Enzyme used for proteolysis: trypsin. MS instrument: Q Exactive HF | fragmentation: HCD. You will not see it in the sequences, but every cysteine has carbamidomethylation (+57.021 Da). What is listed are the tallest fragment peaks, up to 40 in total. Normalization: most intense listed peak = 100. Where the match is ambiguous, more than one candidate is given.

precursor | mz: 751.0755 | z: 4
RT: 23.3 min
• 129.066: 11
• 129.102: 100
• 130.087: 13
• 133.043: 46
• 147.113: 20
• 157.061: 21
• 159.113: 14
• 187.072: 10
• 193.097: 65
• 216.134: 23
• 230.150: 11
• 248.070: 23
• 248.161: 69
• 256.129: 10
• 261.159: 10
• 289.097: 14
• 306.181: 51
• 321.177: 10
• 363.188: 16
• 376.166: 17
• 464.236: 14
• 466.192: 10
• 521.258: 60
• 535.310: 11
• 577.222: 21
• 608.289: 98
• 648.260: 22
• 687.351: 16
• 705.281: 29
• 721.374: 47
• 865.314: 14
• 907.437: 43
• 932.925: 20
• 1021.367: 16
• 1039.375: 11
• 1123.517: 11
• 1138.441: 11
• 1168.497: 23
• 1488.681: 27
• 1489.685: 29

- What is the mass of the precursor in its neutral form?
  3000.273 Da, which is the difference m/z − 1.00728 multiplied by 4.

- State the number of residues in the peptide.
  A total of 28 residues.

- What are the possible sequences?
  KCCQAGCSSVCSKPNGPSEGELSGTDTK
Match probability: 99%
Also possible: n/a

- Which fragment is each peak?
  147.113 [y1], 248.161 [y2], 363.188 [y3], 464.236 [y4], 521.258 [y5], 608.289 [y6], 721.374 [y7], 907.437 [y9], 1123.517 [y11], 1488.681 [y15], 577.222 [b4], 648.260 [b5], 705.281 [b6], 865.314 [b7], 1039.375 [b9], 1138.441 [b10], 129.102 [y1-H2O], 130.087 [y1-NH3], 230.150 [y2-H2O], 1021.367 [b9-H2O], 129.066 [int AG], 187.072 [int EG], 216.134 [int SK], 248.070 [int CS], 289.097 [int CQ], 376.166 [int CSK], 133.043 [C(cam) immonium], 1489.685 [y15 M+1]

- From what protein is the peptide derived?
  WAP four-disulfide core domain protein 2 (Wfdc2, Q9DAU7), residues 60 to 87.

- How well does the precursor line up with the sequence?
  That is an error of +1.6 ppm, since the calculated m/z is 751.0743.

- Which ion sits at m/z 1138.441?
  Identity of m/z 1138.441: b10 - the first 10 residues (KCCQAGCSSV), charge 1+.

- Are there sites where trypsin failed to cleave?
  Missed cleavage count: 1; located after K1.